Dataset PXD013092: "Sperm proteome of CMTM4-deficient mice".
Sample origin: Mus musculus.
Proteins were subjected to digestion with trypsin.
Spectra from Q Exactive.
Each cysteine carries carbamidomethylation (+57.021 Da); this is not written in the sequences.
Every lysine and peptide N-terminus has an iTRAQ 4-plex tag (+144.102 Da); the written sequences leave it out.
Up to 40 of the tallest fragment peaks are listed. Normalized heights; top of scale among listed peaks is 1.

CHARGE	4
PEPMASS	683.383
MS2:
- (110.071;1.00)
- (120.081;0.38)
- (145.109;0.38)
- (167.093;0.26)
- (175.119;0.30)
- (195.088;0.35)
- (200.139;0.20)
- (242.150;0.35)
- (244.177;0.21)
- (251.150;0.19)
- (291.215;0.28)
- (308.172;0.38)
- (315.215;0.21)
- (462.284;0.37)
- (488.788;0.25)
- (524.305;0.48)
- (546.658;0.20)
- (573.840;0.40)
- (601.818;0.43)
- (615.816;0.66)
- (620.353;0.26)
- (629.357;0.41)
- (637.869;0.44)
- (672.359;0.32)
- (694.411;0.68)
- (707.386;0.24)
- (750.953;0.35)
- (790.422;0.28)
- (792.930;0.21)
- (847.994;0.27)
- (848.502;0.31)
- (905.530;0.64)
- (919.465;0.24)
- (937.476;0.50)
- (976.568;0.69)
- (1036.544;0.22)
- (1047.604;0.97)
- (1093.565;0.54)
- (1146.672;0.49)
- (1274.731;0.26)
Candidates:
* VAFTGSTEVGHLIQVAAGSSNLKR: confident
Modified residues: only the fixed ones; Elemental formula: C114[13C]6H200N34[15N]2O36; Calculated monoisotopic mass: 2729.5068 Da; Explained intensity: 94%; From protein: Aldehyde dehydrogenase, mitochondrial (Aldh2, P47738); Residues the ladder does not order: T4-G5, T7-E8, S19-K23
Identified fragments:
175.119: y1
848.502: y6
905.530: y7
976.568: y8
488.788: y8++
1047.604: y9
524.305: y9++
1146.672: y10
573.840: y10++
1274.731: y11
637.869: y11++
694.411: y12++
750.953: y13++
546.658: y14+++
847.994: y15++
244.177: b1
315.215: b2
462.284: b3
620.353: b5
707.386: b6
937.476: b8
1036.544: b9
1093.565: b10
615.816: b11++
672.359: b12++
792.930: b14++
629.357: y11-NH3++
790.422: b7-H2O
919.465: b8-H2O
167.093: internal GH-CO
195.088: internal GH
242.150: internal IQ
251.150: internal HL
308.172: internal GHL
110.071: immonium H
120.081: immonium F
145.109: tag ion